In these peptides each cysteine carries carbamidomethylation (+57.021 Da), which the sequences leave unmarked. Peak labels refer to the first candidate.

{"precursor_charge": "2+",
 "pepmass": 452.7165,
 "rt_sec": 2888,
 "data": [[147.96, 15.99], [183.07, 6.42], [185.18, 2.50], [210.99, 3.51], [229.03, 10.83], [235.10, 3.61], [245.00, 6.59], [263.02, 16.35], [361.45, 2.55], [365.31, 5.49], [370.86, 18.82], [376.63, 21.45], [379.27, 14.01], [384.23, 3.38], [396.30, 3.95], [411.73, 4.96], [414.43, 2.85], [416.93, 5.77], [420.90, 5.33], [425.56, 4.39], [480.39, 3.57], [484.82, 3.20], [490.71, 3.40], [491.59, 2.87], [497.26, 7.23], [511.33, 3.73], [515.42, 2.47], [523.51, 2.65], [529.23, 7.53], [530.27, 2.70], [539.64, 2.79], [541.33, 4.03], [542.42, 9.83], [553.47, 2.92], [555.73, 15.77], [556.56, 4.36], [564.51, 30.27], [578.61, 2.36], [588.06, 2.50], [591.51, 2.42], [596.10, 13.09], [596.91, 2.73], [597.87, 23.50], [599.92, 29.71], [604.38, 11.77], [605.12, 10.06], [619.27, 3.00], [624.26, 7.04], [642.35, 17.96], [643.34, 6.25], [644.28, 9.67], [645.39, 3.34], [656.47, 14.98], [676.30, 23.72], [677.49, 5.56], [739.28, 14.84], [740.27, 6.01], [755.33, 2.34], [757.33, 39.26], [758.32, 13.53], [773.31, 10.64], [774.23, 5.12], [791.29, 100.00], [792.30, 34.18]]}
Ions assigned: [(147.96, "y1"), (210.99, "b2-H2O"), (229.03, "b2"), (245.00, "y2-H2O"), (263.02, "y2"), (379.27, "b7++"), (529.23, "b5"), (530.27, "b5 13C"), (619.27, "y5"), (624.26, "b6-H2O"), (642.35, "b6"), (643.34, "b6 13C"), (676.30, "y6"), (677.49, "y6 13C"), (739.28, "b7-H2O"), (757.33, "b7"), (758.32, "b7 13C"), (773.31, "y7-H2O"), (791.29, "y7"), (792.30, "y7 13C")]
Plausible peptides:
1) LDGKDIDE: 0.99
Molecular formula: C37H61N9O17; Monoisotopic mass: 903.4185 Da; Neutral mass: 903.418 Da; Order taken from the database: K4-D5

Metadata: Origin (species): Schizosaccharomyces pombe OY26. Recorded for this sample: strain: oy26; material: whole cell lysate; extract: in-gel digest with GluC. The protease used was Glu-C. MS/MS on LTQ Orbitrap Elite, fragmentation by CID. The fragment scans are low resolution (about ±0.5 m/z).